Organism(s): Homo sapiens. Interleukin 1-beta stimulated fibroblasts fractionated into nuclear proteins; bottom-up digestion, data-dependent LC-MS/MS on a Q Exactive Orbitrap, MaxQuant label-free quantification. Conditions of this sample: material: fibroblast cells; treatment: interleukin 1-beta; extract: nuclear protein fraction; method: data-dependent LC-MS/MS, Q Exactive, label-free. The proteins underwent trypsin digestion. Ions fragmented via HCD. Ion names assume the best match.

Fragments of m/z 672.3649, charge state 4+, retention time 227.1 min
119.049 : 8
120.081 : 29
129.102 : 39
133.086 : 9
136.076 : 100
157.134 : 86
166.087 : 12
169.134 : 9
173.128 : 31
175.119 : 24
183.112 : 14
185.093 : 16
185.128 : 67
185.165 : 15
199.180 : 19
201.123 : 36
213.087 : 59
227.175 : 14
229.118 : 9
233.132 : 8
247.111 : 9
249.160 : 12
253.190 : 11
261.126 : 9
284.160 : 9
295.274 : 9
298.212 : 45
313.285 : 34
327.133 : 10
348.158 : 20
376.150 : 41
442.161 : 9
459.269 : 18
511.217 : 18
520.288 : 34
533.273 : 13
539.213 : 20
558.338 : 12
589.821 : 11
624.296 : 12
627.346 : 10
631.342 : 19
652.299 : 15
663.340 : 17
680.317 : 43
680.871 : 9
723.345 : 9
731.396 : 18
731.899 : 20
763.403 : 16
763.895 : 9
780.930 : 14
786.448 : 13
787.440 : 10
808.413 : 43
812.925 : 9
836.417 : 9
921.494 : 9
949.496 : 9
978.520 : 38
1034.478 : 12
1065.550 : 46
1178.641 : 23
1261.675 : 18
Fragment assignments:
- y1 +R, 175.119
- y4 +PTF, 520.288
- y5 +C[Carbamidomethyl], 680.317
- y6 +K, 808.413
- y7 +I, 921.494
- y8 +G, 978.520
- y9 +S, 1065.550
- y9 2+, 533.273
- y10 +L, 1178.641
- y10 2+, 589.821
- y11 2+ +M[Oxidation], 663.340
- y13 2+ +TV, 763.403
- y14 2+ +V, 812.925
- b2 +AL, 185.128
- b3 +L, 298.212
- b7, 786.448
- b8 +Y, 949.496
- y11-CH4SO, 1261.675
- y11-CH4SO 2+, 631.342
- y13-CH4SO 2+, 731.396
- y14-CH4SO 2+, 780.930
- a2, 157.134
- internal-VT-CO, 173.128
- internal-VT-H2O, 183.112
- internal-PD-CO, 185.093
- internal-LL-CO, 199.180
- internal-VT, 201.123
- internal-PD, 213.087
- internal-LL, 227.175
- internal-M[Oxidation]L-CO, 233.132
- internal-VM[Oxidation], 247.111
- internal-M[Oxidation]L, 261.126
- internal-YY, 327.133
- internal-TVM[Oxidation], 348.158
- internal-PDY, 376.150
- internal-DYY, 442.161
- internal-PDYY, 539.213
- internal-PDYYL, 652.299
- immonium F, 120.081
- immonium Y, 136.076
- y13-CH4SO 2+ isotope, 731.899
Suggested sequence: ALLLPDYYLVTVM[Oxidation]LSGIKC[Carbamidomethyl]PTFR, 99%
PTMs: oxidation on M13 and carbamidomethylation on C19; Monoisotopic mass: 2685.4274 Da; Matched intensity: 78%; Bonds covered: 15 of 22; Organism: Homo sapiens; Order not shown by the fragments: A1-L2, L4-Y7, T11-V12, P20-F22